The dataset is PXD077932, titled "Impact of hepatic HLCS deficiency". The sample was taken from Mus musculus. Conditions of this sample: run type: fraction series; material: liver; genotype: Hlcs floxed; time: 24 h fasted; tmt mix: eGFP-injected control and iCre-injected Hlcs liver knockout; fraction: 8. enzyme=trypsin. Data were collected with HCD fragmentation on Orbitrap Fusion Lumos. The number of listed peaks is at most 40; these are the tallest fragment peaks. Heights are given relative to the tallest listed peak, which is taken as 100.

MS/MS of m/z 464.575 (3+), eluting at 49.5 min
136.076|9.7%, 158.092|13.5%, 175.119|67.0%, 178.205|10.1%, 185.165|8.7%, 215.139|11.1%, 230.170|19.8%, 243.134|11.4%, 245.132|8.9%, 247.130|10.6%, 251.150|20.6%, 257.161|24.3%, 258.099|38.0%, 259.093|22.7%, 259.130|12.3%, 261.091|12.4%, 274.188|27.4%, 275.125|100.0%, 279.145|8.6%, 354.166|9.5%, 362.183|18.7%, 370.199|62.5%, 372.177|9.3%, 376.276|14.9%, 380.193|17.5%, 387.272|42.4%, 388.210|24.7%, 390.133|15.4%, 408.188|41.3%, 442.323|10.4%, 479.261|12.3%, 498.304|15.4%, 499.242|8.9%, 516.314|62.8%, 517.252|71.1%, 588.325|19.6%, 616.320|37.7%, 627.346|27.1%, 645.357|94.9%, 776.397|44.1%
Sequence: HHLEVMEELVR
Reliability: 99%
Elemental formula: C60H98N18O18S; Monoisotopic mass: 1390.7027 Da; Matched intensity: 83%; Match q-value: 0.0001; Source protein: Beta-glucuronidase (Gusb, P12265); Taxon: Mus musculus; Order taken from the database: none
What each peak is:
136.076|9.7% "?", 158.092|13.5% "y1-NH3", 175.119|67.0% "y1", 178.205|10.1% "?", 185.165|8.7% "?", 215.139|11.1% "int(LE-CO)", 230.170|19.8% "?", 243.134|11.4% "int(LE)", 245.132|8.9% "?", 247.130|10.6% "a2", 251.150|20.6% "int(HL)", 257.161|24.3% "y2-NH3", 258.099|38.0% "?", 259.093|22.7% "int(EE)", 259.130|12.3% "b4^2", 261.091|12.4% "int(ME)", 274.188|27.4% "y2", 275.125|100.0% "b2", 279.145|8.6% "?", 354.166|9.5% "int(EEL-H2O)", 362.183|18.7% "?", 370.199|62.5% "b3-H2O", 372.177|9.3% "int(EEL)", 376.276|14.9% "?", 380.193|17.5% "y6-NH3^2", 387.272|42.4% "y3", 388.210|24.7% "b3", 390.133|15.4% "int(MEE)", 408.188|41.3% "?", 442.323|10.4% "?", 479.261|12.3% "int(HLEV)", 498.304|15.4% "y4-H2O", 499.242|8.9% "b4-H2O", 516.314|62.8% "y4", 517.252|71.1% "b4", 588.325|19.6% "a5", 616.320|37.7% "b5", 627.346|27.1% "y5-H2O", 645.357|94.9% "y5", 776.397|44.1% "y6"